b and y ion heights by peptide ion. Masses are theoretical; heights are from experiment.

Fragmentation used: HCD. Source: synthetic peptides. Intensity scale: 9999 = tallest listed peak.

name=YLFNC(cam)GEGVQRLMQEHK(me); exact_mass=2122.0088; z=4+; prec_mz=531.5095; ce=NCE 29
161.128/500(y1) 277.155/1999(b2)
298.187/1300(y2) 394.885/200(y9(3+))
413.892/500(y10(3+)) 424.223/500(b3)
427.230/200(y3) 478.261/400(y7(2+))
529.257/500(y13(3+)) 538.266/600(b4)
542.290/3000(y8(2+)) 555.289/900(y4)
567.272/400(y14(3+)) 591.824/900(y9(2+))
616.294/800(y15(3+)) 620.335/9999(y10(2+))
684.856/2700(y11(2+)) 686.329/100(y5)
713.367/3701(y12(2+)) 755.318/300(b6)
784.871/500(b13(2+)) 793.382/2700(y13(2+))
850.404/1600(y14(2+))
$$$$

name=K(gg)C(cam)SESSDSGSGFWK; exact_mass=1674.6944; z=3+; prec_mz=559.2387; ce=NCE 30
147.113/2500(y1) 310.129/400(b4(2+))
312.661/600(y5(2+)) 333.192/4899(y2)
353.645/1100(b5(2+)) 384.687/500(y7(2+))
403.176/2800(b2) 454.674/600(b7(2+))
480.261/1400(y3) 490.208/1600(b3)
498.190/500(b8(2+)) 537.282/4599(y4)
619.250/4199(b4) 624.314/4799(y5)
681.336/9999(y6) 706.282/2700(b5)
768.367/9198(y7) 793.315/1899(b6)
883.394/4099(y8) 908.341/2300(b7)
970.427/1300(y9) 1057.458/400(y10)
1343.517/400(b12)
$$$$

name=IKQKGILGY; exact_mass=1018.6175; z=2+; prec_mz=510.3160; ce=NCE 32
182.081/9101(y1) 239.103/9999(y2)
242.186/2500(b2) 334.726/600(b6(2+))
352.187/1999(y3) 370.245/1800(b3)
391.268/1500(b7(2+)) 419.779/600(b8(2+))
453.774/8500(y8(2+)) 465.271/100(y4)
498.340/800(b4) 555.361/2300(b5)
650.387/2800(y6) 668.445/6801(b6)
778.446/5600(y7) 781.529/3501(b7)
838.551/1500(b8) 906.541/3401(y8)
$$$$

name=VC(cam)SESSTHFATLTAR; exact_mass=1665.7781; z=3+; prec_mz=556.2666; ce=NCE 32
175.119/700(y1) 246.156/200(y2)
260.106/1800(b2) 347.138/100(b3)
347.204/600(y3) 458.754/1500(y8(2+))
460.288/500(y4) 509.277/600(y9(2+))
552.793/600(y10(2+)) 561.336/1300(y5)
596.309/2500(y11(2+)) 632.373/3100(y6)
660.831/1700(y12(2+)) 704.347/9999(y13(2+))
779.441/3601(y7) 784.362/5400(y14(2+))
916.500/1899(y8) 1017.548/600(y9)
1104.580/400(y10) 1191.612/700(y11)
1320.654/200(y12)
$$$$

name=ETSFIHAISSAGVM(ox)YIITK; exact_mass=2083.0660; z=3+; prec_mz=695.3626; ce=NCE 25
147.113/1200(y1) 231.098/800(b2)
248.160/2300(y2) 361.245/2099(y3)
392.717/1899(y6(2+)) 442.252/2700(y7(2+))
470.762/2199(y8(2+)) 474.329/1000(y4)
506.281/2099(y9(2+)) 549.797/1100(y10(2+))
593.313/400(y11(2+)) 601.296/400(b12(2+))
637.392/3200(y5) 650.830/400(b13(2+))
715.341/1400(b6) 724.348/800(b14(2+))
753.903/900(y14(2+)) 784.427/9999(y6)
786.378/300(b7) 805.880/900(b15(2+))
810.445/900(y15(2+)) 862.422/500(b16(2+))
883.496/2199(y7) 883.979/500(y16(2+))
899.462/1300(b8) 927.495/4499(y17(2+))
940.517/9398(y8) 969.487/400(b18(2+))
978.019/500(y18(2+)) 986.494/900(b9)
1011.554/1800(y9) 1098.586/1200(y10)
1144.563/400(b11) 1185.618/1600(y11)
1201.585/1700(b12)
$$$$

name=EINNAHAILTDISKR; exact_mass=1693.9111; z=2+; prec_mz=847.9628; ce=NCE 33
175.119/4799(y1) 243.134/1100(b2)
357.177/900(b3) 390.246/1400(y3)
503.330/4799(y4) 542.257/2199(b5)
577.338/4599(y10(2+)) 618.357/1899(y5)
679.316/3501(b6) 719.405/2900(y6)
726.900/3300(y13(2+)) 750.353/2099(b7)
783.442/1700(y14(2+)) 832.489/4799(y7)
863.437/1700(b8) 945.573/6498(y8)
1016.610/9999(y9) 1153.669/9101(y10)
1192.596/1400(b11) 1224.706/2800(y11)
$$$$

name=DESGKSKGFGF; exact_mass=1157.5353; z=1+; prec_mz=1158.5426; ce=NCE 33
223.108/1600(y2) 245.077/4399(b2)
332.109/1999(b3) 370.176/800(y3)
389.130/2099(b4) 427.198/400(y4)
517.225/3100(b5) 555.293/9999(y5)
604.257/8100(b6) 642.325/8500(y6)
732.352/4199(b7) 770.420/1899(y7)
789.374/4199(b8) 827.441/2199(y8)
914.473/2500(y9) 936.442/5000(b9)
993.464/1999(b10) 1043.516/1200(y10)
$$$$

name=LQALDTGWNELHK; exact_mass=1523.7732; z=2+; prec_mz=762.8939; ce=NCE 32
147.113/1500(y1) 242.150/9999(b2)
284.172/3000(y2) 313.187/6699(b3)
397.256/1000(y3) 426.271/200(b4)
492.749/200(y8(2+)) 526.298/600(y4)
550.262/200(y9(2+)) 640.341/1300(y5)
642.323/400(y11(2+)) 826.421/600(y6)
883.442/1600(y7) 885.446/300(b8)
984.490/2099(y8) 1099.517/2700(y9)
1212.601/1700(y10) 1283.638/2900(y11)
$$$$

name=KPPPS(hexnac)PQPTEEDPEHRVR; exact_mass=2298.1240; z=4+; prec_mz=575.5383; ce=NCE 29
175.119/300(y1) 226.155/2099(b2)
284.177/900(y4(2+)) 397.225/9999(y6(2+))
454.738/700(y7(2+)) 455.557/1000(y11(3+))
519.260/800(y8(2+)) 530.594/500(y13(3+))
583.781/500(y9(2+)) 634.305/600(y10(2+))
682.831/5698(y11(2+)) 691.999/100(y16(3+))
793.443/1200(y6) 795.387/700(y13(2+))
$$$$

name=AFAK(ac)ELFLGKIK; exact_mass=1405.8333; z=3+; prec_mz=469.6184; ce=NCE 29
147.113/1000(y1) 219.113/2900(b2)
260.197/1300(y2) 279.702/1000(y5(2+))
290.150/300(b3) 295.153/100(b5(2+))
353.237/500(y6(2+)) 388.292/500(y3)
445.313/5898(y4) 460.255/700(b4)
474.300/200(y8(2+)) 558.397/5200(y5)
559.353/3899(y9(2+)) 589.298/1600(b5)
594.871/9999(y10(2+)) 668.405/2400(y11(2+))
702.382/1400(b6) 705.466/3899(y6)
818.550/2400(y7) 849.451/400(b7)
947.592/4599(y8) 1117.698/300(y9)
$$$$